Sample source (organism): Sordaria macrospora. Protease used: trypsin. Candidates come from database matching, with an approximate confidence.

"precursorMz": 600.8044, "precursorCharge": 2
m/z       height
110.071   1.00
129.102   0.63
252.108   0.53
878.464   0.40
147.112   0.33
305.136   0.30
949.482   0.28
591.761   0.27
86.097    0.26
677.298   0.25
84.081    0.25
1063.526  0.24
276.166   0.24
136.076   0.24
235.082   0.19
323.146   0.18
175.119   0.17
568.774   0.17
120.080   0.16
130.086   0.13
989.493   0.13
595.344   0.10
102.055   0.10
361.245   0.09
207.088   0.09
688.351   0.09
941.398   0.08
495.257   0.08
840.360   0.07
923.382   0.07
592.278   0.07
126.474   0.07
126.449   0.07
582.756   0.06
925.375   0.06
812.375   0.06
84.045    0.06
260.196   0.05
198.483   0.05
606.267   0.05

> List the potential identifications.
1. HNAPADAYTLK, probability 99%

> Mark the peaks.
K-17 immonium	84.081
L/I immonium	86.097
H immonium	110.071
y(1)-18	129.102
y(1)-17	130.086
Y immonium	136.076
y(1)	147.112
b(2)-17	235.082
b(2)	252.108
y(2)	260.196
b(3)-18	305.136
b(3)	323.146
y(3)	361.245
y(5)	595.344
b(6)	606.267
b(7)	677.298
b(8)	840.360
y(8)	878.464
b(9)	941.398
y(10)	1063.526